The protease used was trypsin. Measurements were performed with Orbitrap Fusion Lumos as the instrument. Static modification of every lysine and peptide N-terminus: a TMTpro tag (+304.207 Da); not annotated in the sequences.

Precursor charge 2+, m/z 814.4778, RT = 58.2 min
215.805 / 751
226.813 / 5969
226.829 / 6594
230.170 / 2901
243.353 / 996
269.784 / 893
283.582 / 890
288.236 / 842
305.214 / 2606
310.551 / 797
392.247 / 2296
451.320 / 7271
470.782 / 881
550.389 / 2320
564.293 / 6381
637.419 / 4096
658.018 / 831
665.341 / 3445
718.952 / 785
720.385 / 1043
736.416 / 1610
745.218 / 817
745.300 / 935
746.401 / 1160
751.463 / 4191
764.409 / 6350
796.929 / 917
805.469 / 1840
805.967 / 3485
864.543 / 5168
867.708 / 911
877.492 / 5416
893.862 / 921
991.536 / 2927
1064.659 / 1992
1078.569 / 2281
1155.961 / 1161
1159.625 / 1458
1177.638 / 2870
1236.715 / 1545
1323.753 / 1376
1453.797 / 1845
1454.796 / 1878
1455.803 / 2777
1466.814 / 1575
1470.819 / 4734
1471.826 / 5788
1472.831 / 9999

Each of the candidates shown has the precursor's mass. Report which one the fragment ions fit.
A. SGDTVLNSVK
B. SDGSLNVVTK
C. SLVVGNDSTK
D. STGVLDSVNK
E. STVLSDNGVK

A
The matched b and y ions number 15 for A, 8 for B, 4 for C, 6 for D and 6 for E.

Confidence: 0.99
Peak identities: cleaved tag (305.214); b1 (392.247); y1 (451.320); y2 (550.389); b3 (564.293); y3 (637.419); b4 (665.341); a5 (736.416); b5-18 (746.401); y4 (751.463); b5 (764.409); precursor-18^2 (805.469); precursor-17^2 (805.967); y5 (864.543); b6 (877.492); b7 (991.536); y7 (1064.659); b8 (1078.569); b9-18 (1159.625); b9 (1177.638); y9 (1236.715)